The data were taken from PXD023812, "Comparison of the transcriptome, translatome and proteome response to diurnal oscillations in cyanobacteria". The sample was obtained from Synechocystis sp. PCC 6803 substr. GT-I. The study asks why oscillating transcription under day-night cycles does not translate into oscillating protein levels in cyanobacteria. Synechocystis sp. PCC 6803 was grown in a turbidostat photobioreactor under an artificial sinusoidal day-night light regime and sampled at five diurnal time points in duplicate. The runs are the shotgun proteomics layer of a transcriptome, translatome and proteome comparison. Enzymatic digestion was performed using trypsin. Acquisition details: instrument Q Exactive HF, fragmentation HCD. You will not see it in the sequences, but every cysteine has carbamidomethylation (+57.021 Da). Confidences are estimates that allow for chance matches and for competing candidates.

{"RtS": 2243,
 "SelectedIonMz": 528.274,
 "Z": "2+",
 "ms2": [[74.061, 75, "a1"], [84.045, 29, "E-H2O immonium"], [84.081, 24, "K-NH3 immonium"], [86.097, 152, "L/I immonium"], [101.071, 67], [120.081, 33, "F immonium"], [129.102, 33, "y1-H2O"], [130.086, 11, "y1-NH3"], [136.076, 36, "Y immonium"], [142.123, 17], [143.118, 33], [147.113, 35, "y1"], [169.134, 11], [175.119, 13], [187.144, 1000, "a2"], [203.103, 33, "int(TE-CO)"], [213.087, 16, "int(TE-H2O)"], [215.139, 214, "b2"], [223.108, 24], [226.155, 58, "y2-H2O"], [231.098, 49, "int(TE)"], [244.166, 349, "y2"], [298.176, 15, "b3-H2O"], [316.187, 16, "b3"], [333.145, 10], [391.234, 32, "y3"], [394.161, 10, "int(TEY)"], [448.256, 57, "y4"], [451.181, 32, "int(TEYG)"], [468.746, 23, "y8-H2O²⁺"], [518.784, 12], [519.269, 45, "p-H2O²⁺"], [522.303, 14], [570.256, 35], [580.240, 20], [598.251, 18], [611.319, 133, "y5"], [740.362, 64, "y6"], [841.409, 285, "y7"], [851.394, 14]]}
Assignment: TLTEYGFPK - 99%
Modifications: none; Share of listed intensity explained: 91%; Bond coverage: 7 of 8; Protein: Sll1528 protein (sll1528, P74358); Protein's organism: Synechocystis sp.; Neutral mass: 1054.533 Da